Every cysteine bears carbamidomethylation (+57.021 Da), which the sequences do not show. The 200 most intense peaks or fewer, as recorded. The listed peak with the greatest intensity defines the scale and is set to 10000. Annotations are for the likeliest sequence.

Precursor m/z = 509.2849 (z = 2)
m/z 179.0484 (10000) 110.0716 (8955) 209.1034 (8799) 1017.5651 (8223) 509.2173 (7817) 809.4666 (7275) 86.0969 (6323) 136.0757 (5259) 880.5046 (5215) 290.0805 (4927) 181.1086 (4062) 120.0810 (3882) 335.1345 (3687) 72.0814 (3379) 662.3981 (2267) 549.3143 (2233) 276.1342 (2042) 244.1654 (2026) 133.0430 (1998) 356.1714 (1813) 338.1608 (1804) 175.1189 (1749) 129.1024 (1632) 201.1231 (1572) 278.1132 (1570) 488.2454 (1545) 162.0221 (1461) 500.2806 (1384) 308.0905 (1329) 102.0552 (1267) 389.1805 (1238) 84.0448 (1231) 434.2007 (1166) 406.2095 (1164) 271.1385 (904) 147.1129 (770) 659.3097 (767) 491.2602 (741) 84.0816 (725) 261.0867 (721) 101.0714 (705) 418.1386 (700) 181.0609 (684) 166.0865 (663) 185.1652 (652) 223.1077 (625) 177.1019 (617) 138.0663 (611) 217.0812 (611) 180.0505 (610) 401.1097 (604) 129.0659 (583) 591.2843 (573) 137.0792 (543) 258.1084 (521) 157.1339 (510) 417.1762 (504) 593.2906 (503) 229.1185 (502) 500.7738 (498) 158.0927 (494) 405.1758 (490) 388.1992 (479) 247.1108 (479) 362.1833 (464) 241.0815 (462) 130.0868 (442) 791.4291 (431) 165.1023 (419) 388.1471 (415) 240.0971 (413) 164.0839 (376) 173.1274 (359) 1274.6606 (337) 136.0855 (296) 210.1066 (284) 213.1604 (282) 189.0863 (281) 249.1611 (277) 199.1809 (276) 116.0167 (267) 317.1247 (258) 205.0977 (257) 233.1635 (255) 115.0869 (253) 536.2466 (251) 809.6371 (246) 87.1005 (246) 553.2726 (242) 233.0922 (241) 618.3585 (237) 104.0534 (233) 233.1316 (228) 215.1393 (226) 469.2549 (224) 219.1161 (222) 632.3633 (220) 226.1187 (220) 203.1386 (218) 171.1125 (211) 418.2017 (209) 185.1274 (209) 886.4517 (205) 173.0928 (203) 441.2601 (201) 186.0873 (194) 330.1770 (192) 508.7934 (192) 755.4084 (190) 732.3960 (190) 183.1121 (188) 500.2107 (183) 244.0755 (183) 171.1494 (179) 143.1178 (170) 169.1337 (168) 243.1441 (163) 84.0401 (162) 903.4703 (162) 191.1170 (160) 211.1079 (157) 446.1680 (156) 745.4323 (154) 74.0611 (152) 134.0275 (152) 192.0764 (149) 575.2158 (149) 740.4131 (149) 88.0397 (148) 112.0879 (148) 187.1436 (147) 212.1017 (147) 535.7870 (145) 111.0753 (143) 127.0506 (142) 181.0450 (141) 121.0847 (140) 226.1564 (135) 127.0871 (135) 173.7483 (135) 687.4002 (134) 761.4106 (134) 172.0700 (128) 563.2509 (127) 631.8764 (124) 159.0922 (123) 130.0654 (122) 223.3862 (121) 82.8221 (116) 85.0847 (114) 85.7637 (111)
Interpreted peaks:
* 86.0969 = Imm-L/I
* 87.1005 = Imm-L/I iso1
* 110.0716 = Imm-H
* 111.0753 = Imm-H iso1
* 112.0879 = Imm-R-17
* 120.0810 = Imm-F
* 121.0847 = Imm-F iso1
* 143.1178 = internal IG-28
* 158.0927 = y1-17
* 171.1125 = internal IG
* 175.1189 = y1
* 177.1019 = internal GF-28
* 181.1086 = a2
* 205.0977 = internal GF
* 209.1034 = b2
* 210.1066 = b2 iso1
* 338.1608 = b3-18
* 356.1714 = b3
* 362.1833 = y3-17
* 441.2601 = a4
* 469.2549 = b4
* 500.2806 = precursor-18(2+)
* 500.7738 = precursor-17(2+)
* 549.3143 = y5
* 662.3981 = y6
* 809.4666 = y7
* 880.5046 = y8
* 1017.5651 = precursor
Likeliest peptide: HAFIGLGFR
Reliability: 99%
Chemical formula: C49H72N14O10; Matched intensity: 43%; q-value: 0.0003; Observed mass: 1016.555 Da

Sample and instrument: Sample source (organism): Arabidopsis thaliana. Conditions of this sample: strain: Col-0; material: root; treatment: biotin 150 µM, 1 h; extract: streptavidin pull-down of biotinylated proteins. Cleaved with trypsin. Instrument = Q Exactive HF. Fragments with a clear isotope pattern were recalculated as singly charged ions.